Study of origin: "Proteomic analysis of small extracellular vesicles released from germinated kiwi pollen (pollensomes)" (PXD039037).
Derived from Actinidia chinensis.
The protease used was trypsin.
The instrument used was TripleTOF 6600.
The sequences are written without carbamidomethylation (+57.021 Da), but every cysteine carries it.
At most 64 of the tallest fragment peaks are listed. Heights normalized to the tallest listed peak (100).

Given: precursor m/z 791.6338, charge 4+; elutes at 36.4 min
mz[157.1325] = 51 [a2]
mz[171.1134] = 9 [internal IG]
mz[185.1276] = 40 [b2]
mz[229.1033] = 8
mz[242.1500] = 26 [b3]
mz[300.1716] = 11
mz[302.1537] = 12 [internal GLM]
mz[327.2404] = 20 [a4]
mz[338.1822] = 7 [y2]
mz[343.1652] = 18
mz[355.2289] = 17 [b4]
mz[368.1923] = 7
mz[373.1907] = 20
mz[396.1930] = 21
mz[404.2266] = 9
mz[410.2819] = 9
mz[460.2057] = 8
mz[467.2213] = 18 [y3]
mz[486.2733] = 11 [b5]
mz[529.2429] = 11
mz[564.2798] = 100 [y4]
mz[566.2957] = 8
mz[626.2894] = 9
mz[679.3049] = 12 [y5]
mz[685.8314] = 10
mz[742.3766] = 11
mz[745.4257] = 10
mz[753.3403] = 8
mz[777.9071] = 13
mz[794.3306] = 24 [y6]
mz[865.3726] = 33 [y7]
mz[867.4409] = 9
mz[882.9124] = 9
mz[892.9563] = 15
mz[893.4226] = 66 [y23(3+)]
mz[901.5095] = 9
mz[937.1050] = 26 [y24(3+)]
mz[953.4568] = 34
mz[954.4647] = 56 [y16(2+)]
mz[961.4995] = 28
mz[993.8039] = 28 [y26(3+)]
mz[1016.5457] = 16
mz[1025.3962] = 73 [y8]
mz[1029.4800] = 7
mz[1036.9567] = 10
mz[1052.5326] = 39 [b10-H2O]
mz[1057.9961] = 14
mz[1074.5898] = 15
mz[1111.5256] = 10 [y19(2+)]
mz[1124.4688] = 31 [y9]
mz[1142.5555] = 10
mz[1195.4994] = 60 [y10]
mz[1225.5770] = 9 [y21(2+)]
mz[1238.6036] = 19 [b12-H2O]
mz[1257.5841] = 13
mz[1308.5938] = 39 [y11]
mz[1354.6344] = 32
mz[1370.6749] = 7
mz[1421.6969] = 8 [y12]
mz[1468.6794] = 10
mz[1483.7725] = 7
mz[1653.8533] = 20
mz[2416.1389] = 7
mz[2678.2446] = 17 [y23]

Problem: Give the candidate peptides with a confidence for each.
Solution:
1. AIGLMPMIDQGEKDDKIIAVCADDPEYR (confident, 99%)

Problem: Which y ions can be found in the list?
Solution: y2, y3, y4, y5, y6, y7, y8, y9, y10, y11, y12, y16, y19, y21, y23, y24 and y26.

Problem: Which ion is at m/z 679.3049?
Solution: The ion y5 gives the peak at m/z 679.3049; it corresponds to the last 5 residues (DPEYR), charge 1+.

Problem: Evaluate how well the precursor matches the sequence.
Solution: The computed m/z is 791.6332; the error is therefore +0.8 ppm.